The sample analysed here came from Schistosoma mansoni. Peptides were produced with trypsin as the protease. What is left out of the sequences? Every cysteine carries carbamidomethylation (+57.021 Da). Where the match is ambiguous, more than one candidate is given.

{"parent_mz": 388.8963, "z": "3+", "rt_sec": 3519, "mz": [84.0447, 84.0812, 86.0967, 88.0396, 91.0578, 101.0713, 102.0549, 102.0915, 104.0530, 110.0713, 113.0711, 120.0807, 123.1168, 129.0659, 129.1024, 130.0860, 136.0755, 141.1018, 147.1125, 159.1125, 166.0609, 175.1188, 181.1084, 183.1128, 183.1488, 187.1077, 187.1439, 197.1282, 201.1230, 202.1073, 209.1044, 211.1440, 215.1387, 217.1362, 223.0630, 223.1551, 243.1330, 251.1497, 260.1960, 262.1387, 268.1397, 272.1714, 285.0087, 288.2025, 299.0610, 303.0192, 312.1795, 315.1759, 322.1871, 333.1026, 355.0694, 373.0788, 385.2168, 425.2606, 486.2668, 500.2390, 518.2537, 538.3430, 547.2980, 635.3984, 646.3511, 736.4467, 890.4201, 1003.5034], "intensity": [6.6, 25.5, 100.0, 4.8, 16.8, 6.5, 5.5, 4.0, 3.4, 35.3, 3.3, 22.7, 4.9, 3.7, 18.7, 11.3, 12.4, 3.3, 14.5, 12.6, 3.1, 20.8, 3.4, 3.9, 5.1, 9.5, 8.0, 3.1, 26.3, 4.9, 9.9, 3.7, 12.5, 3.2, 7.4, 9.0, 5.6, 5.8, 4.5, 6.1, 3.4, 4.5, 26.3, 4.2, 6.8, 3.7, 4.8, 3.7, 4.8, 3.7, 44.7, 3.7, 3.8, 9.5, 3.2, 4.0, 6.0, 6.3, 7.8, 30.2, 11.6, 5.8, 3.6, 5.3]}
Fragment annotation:
  175.1188 y1
  312.1795 y2
  425.2606 y3
  538.3430 y4
  635.3984 y5
  736.4467 y6
  243.1330 b2
  215.1387 a2
  84.0447 imm(E-18)
  86.0967 imm(L/I)
  102.0549 imm(E)
  110.0713 imm(H)
Putative peptide: IESVTPLLHR
Chance of being right: 0.99
Formula: C52H89N15O15 | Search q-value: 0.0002 | Order not fixed by the main ion series: I1-E2, S3-V4